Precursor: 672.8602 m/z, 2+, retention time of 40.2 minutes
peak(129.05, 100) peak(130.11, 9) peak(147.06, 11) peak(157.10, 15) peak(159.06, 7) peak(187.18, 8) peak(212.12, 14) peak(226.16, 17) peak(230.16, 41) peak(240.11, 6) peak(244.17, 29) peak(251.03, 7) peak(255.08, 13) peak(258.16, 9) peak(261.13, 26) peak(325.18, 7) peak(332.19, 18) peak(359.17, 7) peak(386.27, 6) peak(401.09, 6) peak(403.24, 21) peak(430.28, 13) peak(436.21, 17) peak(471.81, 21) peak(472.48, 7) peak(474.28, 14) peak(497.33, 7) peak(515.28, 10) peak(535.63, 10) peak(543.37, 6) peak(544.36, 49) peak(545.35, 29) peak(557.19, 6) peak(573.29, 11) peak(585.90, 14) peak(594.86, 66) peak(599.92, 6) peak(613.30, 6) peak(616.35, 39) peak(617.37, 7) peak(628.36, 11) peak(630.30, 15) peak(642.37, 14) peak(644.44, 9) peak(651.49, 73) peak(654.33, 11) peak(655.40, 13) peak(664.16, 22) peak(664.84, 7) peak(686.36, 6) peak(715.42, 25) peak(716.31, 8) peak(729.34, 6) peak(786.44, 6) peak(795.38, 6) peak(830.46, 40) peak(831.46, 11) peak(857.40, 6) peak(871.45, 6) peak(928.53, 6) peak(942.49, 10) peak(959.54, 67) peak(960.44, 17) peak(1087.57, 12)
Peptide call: [+43.0058]-ITKEDVAAAAANK - 85%; something else - 15%
Chemical formula: C56H97N17O21
Share of listed intensity explained: 69%
Observed mass: 1343.706 Da
Order not shown by the fragments: none
Fragment matches:
peak(129.05, 100)[a1] peak(130.11, 9)[n/a] peak(147.06, 11)[y1] peak(157.10, 15)[b1] peak(159.06, 7)[n/a] peak(187.18, 8)[n/a] peak(212.12, 14)[n/a] peak(226.16, 17)[n/a] peak(230.16, 41)[a2] peak(240.11, 6)[b2-H2O] peak(244.17, 29)[y2-NH3] peak(251.03, 7)[n/a] peak(255.08, 13)[n/a] peak(258.16, 9)[b2] peak(261.13, 26)[y2] peak(325.18, 7)[n/a] peak(332.19, 18)[y3] peak(359.17, 7)[n/a] peak(386.27, 6)[b3] peak(401.09, 6)[n/a] peak(403.24, 21)[y4] peak(430.28, 13)[n/a] peak(436.21, 17)[b8++] peak(471.81, 21)[n/a] peak(472.48, 7)[n/a] peak(474.28, 14)[y5] peak(497.33, 7)[b4-H2O] peak(515.28, 10)[b4] peak(535.63, 10)[n/a] peak(543.37, 6)[n/a] peak(544.36, 49)[y11++] peak(545.35, 29)[y6] peak(557.19, 6)[n/a] peak(573.29, 11)[n/a] peak(585.90, 14)[n/a] peak(594.86, 66)[y12++] peak(599.92, 6)[b12++] peak(613.30, 6)[b5-NH3] peak(616.35, 39)[y7] peak(617.37, 7)[y7 M+1] peak(628.36, 11)[n/a] peak(630.30, 15)[b5] peak(642.37, 14)[n/a] peak(644.44, 9)[n/a] peak(651.49, 73)[n/a] peak(654.33, 11)[n/a] peak(655.40, 13)[n/a] peak(664.16, 22)[p-H2O++] peak(664.84, 7)[n/a] peak(686.36, 6)[n/a] peak(715.42, 25)[y8] peak(716.31, 8)[y8 M+1] peak(729.34, 6)[b6] peak(786.44, 6)[n/a] peak(795.38, 6)[n/a] peak(830.46, 40)[y9] peak(831.46, 11)[y9 M+1] peak(857.40, 6)[n/a] peak(871.45, 6)[b8] peak(928.53, 6)[n/a] peak(942.49, 10)[b9] peak(959.54, 67)[y10] peak(960.44, 17)[y10 M+1] peak(1087.57, 12)[y11]

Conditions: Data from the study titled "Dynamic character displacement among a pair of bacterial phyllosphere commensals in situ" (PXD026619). The study's record names Rhizobium sp. Leaf68 and Sphingomonas sp. Leaf257. Proteolytic enzyme: trypsin. Instrument = Orbitrap Fusion; fragmentation = HCD. Fragment masses are of low resolution, good to about 0.5 m/z.